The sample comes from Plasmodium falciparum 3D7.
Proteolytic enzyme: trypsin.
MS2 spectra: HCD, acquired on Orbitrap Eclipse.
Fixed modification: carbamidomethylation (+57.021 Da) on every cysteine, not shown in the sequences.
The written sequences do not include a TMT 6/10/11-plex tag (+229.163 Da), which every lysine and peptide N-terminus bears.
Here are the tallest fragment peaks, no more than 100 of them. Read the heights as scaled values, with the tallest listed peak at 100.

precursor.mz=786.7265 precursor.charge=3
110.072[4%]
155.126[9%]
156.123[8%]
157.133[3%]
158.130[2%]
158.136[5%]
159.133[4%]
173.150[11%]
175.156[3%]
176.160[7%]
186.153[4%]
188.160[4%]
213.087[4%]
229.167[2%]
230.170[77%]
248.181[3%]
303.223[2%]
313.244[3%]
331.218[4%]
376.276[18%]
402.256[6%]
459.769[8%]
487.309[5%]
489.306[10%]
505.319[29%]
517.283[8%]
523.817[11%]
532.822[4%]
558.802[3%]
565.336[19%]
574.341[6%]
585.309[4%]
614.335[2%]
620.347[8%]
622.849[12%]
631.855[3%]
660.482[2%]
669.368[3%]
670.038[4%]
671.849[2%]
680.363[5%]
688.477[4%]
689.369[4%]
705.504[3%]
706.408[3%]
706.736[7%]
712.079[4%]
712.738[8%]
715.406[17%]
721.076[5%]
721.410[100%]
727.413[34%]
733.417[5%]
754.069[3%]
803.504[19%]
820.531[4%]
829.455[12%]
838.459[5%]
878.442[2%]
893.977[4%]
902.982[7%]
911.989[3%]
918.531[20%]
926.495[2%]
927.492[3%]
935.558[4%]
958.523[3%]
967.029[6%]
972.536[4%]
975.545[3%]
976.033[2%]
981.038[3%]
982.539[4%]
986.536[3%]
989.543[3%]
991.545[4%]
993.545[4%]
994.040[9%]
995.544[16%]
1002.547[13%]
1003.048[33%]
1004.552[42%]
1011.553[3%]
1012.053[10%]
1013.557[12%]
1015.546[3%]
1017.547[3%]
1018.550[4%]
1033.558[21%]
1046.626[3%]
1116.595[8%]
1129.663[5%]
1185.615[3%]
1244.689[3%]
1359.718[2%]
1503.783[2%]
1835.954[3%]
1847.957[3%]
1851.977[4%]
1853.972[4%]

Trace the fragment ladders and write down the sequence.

The precursor has m/z 786.7265 and charge 3+, which gives a neutral mass of 2357.158 Da.

The y ladder begins at 19.018 (water plus a proton) and is read from the C-terminus:
y1 376.276: +357.258 = K(+229.16)
y2 505.319: +129.043 = E
y3 620.347: +115.028 = D
Last y ion to MH+: 1737.82 = an open gap

The b series is read from the N-terminus and starts from a proton (1.007):
b1 331.218: +330.211 = T with the terminal +229.16
b2 688.477: +357.259 = K(+229.16)
b3 803.504: +115.027 = D
b4 918.531: +115.027 = D
b5 1033.558: +115.027 = D

Between the cleavages of b 1033.558 and y 620.347, by the precursor mass: 705.27 = an open gap

Reading, N- to C-terminus: TKDDD<gap 705.27>DEK (unresolved stretches are given as masses).

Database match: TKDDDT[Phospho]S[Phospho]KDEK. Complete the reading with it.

705.27: T[Phospho]S[Phospho]K[TMT6plex], 705.270 by calculation
Peptide mass: 2357.158 Da (calculated).

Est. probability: 99%
Fragment annotation:
376.276  y1
505.319  y2
620.347  y3
489.306  y4^2
331.218  b1
688.477  b2
803.504  b3
402.256  b3^2
918.531  b4
459.769  b4^2
1033.558  b5
517.283  b5^2
487.309  y2-H2O
1046.626  y5-H3PO4
523.817  y5-H3PO4^2
1015.546  b5-H2O
1116.595  b6-H3PO4
558.802  b6-H3PO4^2
878.442  b9-H3PO4^2
303.223  a1
660.482  a2
754.069  prec-H3PO4^3
230.170  cleaved tag